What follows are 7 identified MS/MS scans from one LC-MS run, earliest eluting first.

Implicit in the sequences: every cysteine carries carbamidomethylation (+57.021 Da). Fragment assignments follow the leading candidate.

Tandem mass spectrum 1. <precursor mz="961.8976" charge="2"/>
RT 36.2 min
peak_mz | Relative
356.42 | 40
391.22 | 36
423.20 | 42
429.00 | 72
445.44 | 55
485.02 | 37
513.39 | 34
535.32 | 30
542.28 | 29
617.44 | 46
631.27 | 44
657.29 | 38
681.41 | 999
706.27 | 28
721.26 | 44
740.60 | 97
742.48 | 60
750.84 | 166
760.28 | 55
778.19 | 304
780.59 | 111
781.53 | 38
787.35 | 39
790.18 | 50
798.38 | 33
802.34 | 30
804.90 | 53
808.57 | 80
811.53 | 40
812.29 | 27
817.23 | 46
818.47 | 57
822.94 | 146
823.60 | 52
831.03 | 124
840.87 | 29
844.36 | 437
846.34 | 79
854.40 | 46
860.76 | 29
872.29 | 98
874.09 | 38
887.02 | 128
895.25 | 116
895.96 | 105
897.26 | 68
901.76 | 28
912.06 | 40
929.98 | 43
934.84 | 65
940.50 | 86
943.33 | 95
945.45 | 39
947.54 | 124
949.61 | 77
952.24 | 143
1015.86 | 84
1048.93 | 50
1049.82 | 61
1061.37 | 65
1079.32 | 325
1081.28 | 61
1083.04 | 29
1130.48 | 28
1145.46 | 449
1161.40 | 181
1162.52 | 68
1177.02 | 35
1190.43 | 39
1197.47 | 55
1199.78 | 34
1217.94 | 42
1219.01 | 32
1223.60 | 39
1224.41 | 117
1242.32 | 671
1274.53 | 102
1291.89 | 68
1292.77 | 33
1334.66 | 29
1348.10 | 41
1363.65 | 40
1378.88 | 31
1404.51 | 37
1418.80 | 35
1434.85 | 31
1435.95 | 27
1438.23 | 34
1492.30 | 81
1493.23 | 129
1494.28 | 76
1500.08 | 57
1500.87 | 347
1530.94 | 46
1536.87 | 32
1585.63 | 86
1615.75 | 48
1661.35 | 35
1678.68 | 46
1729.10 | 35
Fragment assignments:
mz,ion
681.41,y5
844.36,y6
1145.46,y8
1274.53,y9
750.84,y11^2
1615.75,y12
423.20,b3
778.19,b6
1079.32,b8
1242.32,b9
1585.63,b12
631.27,b5-18
760.28,b6-18
1061.37,b8-18
1224.41,b9-18
Proposed peptide: FCDPEEWDYPVM(ox)YR
Assignment confidence: 0.90
Error: +8.1 ppm
Intensity explained: 43%

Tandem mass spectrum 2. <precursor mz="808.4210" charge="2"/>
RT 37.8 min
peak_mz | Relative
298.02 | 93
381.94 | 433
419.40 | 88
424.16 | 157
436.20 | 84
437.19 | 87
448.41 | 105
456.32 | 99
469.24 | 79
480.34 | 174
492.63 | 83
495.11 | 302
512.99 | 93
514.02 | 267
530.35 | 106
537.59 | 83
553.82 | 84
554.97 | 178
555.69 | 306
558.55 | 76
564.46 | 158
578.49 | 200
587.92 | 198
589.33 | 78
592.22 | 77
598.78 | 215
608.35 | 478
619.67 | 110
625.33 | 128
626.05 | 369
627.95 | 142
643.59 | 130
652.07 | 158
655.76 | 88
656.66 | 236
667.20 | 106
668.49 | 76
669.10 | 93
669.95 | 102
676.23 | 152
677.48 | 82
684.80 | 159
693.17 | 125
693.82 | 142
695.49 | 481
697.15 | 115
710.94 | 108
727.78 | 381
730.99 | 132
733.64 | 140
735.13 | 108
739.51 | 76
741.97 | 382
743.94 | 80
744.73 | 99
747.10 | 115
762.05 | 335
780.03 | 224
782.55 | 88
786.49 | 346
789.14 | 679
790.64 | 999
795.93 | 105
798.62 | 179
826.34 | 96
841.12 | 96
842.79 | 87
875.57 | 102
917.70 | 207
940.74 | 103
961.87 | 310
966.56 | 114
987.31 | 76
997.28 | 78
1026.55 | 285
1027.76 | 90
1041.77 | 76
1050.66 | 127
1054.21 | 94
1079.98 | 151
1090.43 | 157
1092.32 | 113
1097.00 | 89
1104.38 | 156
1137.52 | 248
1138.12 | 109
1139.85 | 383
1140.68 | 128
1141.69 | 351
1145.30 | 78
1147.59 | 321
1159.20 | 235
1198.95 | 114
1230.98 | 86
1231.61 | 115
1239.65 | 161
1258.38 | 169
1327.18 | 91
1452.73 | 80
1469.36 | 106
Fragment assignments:
mz,ion
448.41,y4
676.23,y6
790.64,y7
1090.43,y9
1147.59,y10
695.49,y12^2
469.24,b4
826.34,b7
1452.73,b13-17
Proposed peptide: ILLEGWNNDIEATK
Assignment confidence: 0.90
Error: +1.3 ppm
Intensity explained: 14%

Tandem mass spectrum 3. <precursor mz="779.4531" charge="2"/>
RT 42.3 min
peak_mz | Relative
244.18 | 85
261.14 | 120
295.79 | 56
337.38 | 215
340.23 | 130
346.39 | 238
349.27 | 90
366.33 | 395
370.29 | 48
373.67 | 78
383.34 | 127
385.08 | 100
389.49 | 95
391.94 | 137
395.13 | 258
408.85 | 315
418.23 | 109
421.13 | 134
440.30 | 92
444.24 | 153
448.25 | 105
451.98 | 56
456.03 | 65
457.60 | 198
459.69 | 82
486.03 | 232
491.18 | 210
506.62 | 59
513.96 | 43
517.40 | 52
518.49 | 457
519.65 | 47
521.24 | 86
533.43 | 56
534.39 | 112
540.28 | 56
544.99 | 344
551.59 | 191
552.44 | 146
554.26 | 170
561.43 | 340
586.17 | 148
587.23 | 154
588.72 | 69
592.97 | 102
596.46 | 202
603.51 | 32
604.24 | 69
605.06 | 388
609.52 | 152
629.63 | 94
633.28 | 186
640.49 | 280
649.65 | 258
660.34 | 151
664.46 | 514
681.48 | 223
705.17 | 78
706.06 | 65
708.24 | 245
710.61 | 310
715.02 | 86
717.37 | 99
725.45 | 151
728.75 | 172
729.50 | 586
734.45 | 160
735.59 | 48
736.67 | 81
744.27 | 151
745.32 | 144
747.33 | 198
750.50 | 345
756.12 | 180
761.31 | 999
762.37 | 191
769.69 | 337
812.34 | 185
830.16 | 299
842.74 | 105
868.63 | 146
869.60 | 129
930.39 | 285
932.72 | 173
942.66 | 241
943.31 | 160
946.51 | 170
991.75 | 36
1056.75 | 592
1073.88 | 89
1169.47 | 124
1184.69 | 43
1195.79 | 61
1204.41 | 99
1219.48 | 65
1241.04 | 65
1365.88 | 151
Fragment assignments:
mz,ion
389.49,y3
518.49,y4
728.75,y6
942.66,y8
1056.75,y10
1184.69,y11
592.97,y11^2
649.65,y12^2
261.14,b2
717.37,b7
1365.88,b13-18
346.39,a3
519.65,y4 M+1
Proposed peptide: FLIQGGTIPIETLR
Assignment confidence: 0.99
Error: -0.6 ppm
Intensity explained: 15%

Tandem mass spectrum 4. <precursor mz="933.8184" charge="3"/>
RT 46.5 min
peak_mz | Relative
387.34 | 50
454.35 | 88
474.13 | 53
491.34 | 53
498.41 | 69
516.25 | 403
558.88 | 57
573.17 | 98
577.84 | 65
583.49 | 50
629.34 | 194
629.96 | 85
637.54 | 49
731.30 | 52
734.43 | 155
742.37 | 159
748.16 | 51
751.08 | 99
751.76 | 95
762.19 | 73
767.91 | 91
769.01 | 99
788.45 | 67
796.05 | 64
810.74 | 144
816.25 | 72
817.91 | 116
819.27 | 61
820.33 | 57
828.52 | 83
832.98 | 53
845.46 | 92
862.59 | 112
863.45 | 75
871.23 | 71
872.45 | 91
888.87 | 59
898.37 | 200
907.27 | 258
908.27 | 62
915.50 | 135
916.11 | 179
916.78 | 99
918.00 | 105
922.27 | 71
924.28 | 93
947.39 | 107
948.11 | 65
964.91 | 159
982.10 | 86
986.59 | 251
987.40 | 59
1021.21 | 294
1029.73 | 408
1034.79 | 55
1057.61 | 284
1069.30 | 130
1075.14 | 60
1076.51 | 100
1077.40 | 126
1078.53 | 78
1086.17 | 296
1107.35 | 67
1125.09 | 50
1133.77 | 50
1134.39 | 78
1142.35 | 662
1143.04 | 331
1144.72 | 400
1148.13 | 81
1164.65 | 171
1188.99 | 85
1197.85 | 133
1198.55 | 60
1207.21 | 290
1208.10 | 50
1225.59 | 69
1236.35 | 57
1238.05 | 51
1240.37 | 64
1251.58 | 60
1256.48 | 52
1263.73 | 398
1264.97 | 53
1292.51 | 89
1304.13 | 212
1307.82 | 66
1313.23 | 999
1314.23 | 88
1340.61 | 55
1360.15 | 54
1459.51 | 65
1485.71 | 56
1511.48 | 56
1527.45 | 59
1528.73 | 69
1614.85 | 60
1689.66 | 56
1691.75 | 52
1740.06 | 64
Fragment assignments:
mz,ion
387.34,y3
516.25,y4
629.34,y5
742.37,y6
986.59,y8
1057.61,y9
1144.72,y10
1021.21,y19^2
1236.35,y23^2
1292.51,y24^2
573.17,b5
1340.61,b13
828.52,b16^2
907.27,b18^2
964.91,b19^2
1029.73,b20^2
1086.17,b21^2
1142.35,b22^2
1207.21,b23^2
1263.73,b24^2
1313.23,b25^2
898.37,b18-18^2
1304.13,b25-18^2
987.40,y8 M+1
Proposed peptide: NTLDESVKPAGDIDSLSADEIIEIVR
Assignment confidence: 0.99
Error: +5.3 ppm
Intensity explained: 51%

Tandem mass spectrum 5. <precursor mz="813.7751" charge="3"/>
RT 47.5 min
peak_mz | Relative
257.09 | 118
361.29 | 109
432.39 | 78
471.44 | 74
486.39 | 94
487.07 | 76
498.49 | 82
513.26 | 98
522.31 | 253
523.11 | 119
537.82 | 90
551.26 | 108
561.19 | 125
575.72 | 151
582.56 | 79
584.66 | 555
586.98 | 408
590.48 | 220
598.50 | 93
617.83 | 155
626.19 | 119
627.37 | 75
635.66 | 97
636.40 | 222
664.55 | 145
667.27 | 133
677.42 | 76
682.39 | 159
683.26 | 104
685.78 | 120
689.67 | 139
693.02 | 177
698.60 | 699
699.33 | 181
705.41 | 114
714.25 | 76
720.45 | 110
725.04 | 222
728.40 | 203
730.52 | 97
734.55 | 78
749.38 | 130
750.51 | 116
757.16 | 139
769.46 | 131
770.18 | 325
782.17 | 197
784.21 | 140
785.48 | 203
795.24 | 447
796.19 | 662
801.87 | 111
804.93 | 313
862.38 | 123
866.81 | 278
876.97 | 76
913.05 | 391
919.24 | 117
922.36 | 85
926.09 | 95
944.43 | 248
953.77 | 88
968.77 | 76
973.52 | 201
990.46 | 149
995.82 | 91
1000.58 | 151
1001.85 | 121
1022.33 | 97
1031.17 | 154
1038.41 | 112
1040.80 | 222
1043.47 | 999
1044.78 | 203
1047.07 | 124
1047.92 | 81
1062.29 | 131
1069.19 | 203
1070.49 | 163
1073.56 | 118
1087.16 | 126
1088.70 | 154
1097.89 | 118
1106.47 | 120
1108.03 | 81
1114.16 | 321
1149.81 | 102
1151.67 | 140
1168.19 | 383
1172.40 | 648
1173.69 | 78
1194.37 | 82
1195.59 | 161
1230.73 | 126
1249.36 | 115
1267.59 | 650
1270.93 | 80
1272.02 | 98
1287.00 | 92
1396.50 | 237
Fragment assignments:
mz,ion
1043.47,y10
522.31,y10^2
1172.40,y11
586.98,y11^2
636.40,y12^2
685.78,y13^2
1114.16,y22^2
770.18,b8
1069.19,b11
1168.19,b12
584.66,b12^2
1267.59,b13
1396.50,b14
698.60,b14^2
876.97,y17-18^2
Proposed peptide: IVDGVNATLDAVVEPVQEASATLK
Assignment confidence: 0.90
Error: +5.3 ppm
Intensity explained: 34%

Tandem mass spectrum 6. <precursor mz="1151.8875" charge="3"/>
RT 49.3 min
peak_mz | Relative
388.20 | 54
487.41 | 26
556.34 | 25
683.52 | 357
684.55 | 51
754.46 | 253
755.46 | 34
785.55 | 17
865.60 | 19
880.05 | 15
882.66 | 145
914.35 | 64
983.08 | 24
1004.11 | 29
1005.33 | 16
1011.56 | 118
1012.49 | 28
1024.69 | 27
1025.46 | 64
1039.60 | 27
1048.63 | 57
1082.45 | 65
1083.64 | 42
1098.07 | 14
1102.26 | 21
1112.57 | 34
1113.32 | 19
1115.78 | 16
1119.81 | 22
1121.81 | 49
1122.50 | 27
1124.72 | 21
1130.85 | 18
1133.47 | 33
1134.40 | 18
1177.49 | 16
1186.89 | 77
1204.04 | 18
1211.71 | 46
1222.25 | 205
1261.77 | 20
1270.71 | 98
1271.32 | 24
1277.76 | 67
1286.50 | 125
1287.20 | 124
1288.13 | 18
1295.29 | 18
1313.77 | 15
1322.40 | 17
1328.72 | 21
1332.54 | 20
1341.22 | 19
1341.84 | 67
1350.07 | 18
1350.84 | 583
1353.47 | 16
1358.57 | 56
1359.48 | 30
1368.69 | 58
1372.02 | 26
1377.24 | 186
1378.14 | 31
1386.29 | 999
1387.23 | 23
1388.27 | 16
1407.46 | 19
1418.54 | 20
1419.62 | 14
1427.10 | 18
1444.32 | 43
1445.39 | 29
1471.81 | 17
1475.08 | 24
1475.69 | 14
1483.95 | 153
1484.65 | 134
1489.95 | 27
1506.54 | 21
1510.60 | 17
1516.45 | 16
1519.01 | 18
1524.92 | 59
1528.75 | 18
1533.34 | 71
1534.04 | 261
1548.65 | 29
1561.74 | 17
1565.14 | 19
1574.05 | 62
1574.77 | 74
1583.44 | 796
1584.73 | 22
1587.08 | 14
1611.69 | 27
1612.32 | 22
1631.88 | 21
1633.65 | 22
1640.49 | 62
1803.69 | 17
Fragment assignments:
mz,ion
388.20,y4
487.41,y5
683.52,y7
754.46,y8
882.66,y9
1211.71,y12
1358.57,y13
1270.71,y23^2
914.35,b9
1124.72,b11
983.08,b18^2
1048.63,b19^2
1286.50,b23^2
1350.84,b24^2
1386.29,b25^2
1483.95,b27^2
1534.04,b28^2
1583.44,b29^2
1611.69,b30^2
1640.49,b31^2
1377.24,b25-18^2
1011.56,y10 or b10
1222.25,y22^2 or b22^2
684.55,y7 M+1
755.46,y8 M+1
1359.48,y13 M+1
Proposed peptide: TKEPGSQGEPLYMDVCTAMFEAEQAPVVVGGR
Assignment confidence: 0.90
Error: +10.3 ppm
Intensity explained: 68%

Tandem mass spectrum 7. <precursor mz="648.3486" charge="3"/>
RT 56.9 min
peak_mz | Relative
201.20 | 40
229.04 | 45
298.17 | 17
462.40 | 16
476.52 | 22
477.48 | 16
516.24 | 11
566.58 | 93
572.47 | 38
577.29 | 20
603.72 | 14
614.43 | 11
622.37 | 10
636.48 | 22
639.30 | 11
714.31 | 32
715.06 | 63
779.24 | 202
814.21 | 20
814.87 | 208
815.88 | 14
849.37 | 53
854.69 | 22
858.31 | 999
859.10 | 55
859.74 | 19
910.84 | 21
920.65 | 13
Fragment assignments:
mz,ion
714.31,y13^2
779.24,y14^2
814.87,y15^2
858.31,y16^2
572.47,y16^3
229.04,b2
516.24,b5
566.58,y16-18^3
854.69,b16-18^2
Proposed peptide: DLSAEEAVQAIIDKLEAK
Assignment confidence: 0.90
Error: -1.0 ppm
Intensity explained: 78%

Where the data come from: Species listed for the study: Acetobacterium wieringae and Anaerotignum neopropionicum DSM 3847. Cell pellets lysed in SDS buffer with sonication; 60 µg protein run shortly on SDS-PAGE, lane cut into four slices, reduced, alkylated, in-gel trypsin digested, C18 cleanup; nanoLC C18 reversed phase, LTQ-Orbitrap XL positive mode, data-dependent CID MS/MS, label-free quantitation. Sample details: strain: Acetobacterium wieringae strain JM + Anaerotignum neopropionicum DSM 3847; material: cell pellet; treatment: carbon monoxide with 20 mM acetate; medium: basal medium with 1 mM formate, 0.1 g/L yeast extract, 20 mM acetate, CO/N2/CO2 (50:30:20) headspace; time: day 15; extract: SDS lysate, in-gel trypsin digest; fraction: gel slice 1. Digest: trypsin. Peptides were fragmented with CID. Fragment m/z values are accurate only to about 0.5.